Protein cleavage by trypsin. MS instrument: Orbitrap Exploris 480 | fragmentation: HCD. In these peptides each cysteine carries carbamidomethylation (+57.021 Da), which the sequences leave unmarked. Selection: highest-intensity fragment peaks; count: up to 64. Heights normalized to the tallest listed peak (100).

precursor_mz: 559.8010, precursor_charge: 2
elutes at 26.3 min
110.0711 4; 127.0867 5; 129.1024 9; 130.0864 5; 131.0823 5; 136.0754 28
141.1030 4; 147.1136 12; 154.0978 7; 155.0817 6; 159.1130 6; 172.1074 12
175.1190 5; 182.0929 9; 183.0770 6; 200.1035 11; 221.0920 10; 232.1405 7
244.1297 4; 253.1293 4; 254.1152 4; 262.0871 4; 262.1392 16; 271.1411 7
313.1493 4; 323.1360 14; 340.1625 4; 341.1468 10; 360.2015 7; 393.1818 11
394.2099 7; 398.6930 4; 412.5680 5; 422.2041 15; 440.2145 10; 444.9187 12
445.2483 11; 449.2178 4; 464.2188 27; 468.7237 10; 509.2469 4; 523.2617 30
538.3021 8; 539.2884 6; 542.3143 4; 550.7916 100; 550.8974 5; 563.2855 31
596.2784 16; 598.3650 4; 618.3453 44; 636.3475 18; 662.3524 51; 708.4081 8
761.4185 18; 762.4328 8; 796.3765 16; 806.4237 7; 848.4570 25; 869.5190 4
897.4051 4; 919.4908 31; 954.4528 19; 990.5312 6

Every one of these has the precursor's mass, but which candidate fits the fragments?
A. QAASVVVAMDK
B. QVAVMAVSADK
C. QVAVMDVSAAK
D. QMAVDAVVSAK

A: QAASVVVAMDK. How many b and y ions does each candidate match? 12 for A, 3 for B, 2 for C and 2 for D.

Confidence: confident, 99%
Peaks accounted for: y1 147.1136; y2 262.1392; y3 393.1818; y4 464.2188; y5 563.2855; y6 662.3524; y7 761.4185; y8 848.4570; y9 919.4908; y10 990.5312; b2 200.1035; b3 271.1411; y1-H2O 129.1024; y1-NH3 130.0864; y2-H2O 244.1297; b2-H2O 182.0929; b2-NH3 183.0770; b3-H2O 253.1293; b3-NH3 254.1152; b4-H2O 340.1625; b4-NH3 341.1468; b5-NH3 440.2145; b6-H2O 538.3021; b6-NH3 539.2884; b8-H2O 708.4081; a2 172.1074; parent-H2O²⁺ 550.7916
Probable co-eluting peptide: YGTCIYQGR (2+, m/z 559.26): y1 175.1190; b2 221.0920; y2 232.1405; y3 360.2015; y4 523.2617; y5 636.3475; y6 796.3765; y8 954.4528